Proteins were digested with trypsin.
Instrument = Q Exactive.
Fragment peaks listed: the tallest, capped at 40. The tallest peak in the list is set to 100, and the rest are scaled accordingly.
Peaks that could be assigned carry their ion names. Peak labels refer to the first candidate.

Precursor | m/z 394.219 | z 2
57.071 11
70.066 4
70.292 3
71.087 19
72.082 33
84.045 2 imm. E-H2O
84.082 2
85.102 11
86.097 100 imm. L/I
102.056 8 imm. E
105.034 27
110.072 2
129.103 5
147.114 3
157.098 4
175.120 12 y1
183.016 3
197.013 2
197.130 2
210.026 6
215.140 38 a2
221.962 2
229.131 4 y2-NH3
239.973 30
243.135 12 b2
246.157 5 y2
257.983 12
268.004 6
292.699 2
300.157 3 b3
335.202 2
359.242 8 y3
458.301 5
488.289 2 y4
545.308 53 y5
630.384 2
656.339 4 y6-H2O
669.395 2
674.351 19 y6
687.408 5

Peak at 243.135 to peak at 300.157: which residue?
It works out to 57.022, which fits glycine (G) (residue mass 57.021).

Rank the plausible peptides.
LEGEIAR
Estimated probability: 99%